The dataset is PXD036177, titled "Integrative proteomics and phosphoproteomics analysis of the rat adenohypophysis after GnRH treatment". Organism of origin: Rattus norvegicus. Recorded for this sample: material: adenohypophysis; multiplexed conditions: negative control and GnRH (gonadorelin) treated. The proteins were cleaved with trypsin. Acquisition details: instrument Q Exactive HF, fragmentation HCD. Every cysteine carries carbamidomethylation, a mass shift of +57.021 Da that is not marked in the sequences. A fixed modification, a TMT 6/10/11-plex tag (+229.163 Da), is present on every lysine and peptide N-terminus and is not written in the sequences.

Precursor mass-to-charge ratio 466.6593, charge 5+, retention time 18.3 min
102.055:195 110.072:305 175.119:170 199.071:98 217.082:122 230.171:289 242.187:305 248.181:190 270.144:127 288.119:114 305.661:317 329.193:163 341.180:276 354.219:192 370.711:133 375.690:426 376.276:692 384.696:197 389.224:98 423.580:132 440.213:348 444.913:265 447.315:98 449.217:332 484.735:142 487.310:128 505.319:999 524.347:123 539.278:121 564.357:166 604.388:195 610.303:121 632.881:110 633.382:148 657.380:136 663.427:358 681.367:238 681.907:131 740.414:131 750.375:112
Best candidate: HGDAASEAPSKDTVEK (confidence 0.99)
Mods: only the fixed ones; Molecular formula: C91[13C]12H168N23[15N]3O34; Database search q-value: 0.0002; From protein: Chromogranin-A (Chga, P10354); Species: Rattus norvegicus; Order not shown by the fragments: H1-D3, S10-T13
Interpreted peaks:
- 376.276: y(1)
- 505.319: y(2)
- 604.388: y(3)
- 632.881: y(7)^2
- 539.278: b(3)
- 270.144: b(3)^2
- 305.661: b(4)^2
- 341.180: b(5)^2
- 384.696: b(6)^2
- 449.217: b(7)^2
- 484.735: b(8)^2
- 487.310: y(2)-H2O
- 750.375: b(6)-H2O
- 375.690: b(6)-H2O^2
- 440.213: b(7)-H2O^2
- 199.071: int SE-H2O
- 217.082: int SE
- 288.119: int ASE
- 657.380: int PSKD
- 102.055: imm. E
- 110.072: imm. H
- 230.171: cleaved tag
- 633.382: y(7)^2+i